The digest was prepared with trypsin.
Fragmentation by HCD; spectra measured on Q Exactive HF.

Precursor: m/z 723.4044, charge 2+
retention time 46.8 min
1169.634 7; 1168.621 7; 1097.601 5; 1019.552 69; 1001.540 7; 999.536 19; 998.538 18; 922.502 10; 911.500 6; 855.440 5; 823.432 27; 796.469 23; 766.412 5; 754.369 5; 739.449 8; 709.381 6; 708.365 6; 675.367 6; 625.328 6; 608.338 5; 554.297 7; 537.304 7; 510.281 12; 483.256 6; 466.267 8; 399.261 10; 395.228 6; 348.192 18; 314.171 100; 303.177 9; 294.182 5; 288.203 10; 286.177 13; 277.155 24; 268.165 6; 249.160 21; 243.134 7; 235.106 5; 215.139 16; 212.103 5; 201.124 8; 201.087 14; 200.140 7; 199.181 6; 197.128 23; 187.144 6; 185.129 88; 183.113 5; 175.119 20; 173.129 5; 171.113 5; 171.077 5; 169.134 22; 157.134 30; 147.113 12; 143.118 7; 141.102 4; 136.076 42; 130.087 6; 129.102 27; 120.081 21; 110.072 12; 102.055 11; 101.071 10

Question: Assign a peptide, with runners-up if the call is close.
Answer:
1. IAEIPVGGTAAATFK (confident)

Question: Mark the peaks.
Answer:
102.06	E immonium
120.08	F immonium
129.10	y1-H2O
130.09	y1-NH3
147.11	y1
157.13	a2
169.13	int PV-CO
185.13	b2
197.13	int PV
201.09	int AE
215.14	int EI-CO
243.13	int EI
277.16	y2-NH3
286.18	a3
294.18	y2
314.17	b3
395.23	y3
466.27	y4
483.26	int PVGGTA
510.28	y11^2+
537.30	y5
608.34	y6
766.41	y8
823.43	y9
922.50	y10
1001.54	y11-H2O
1019.55	y11

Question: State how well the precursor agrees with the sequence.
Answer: Against the calculated m/z of 723.4036, the error is +1.2 ppm.

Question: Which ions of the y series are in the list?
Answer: y1, y2, y3, y4, y5, y6, y8, y9, y10 and y11.

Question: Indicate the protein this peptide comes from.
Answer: protein-glutamine gamma-glutamyltransferase (Tg, Q9VLU2), residues 703 to 717; the same sequence is also encoded elsewhere (other genes: 1).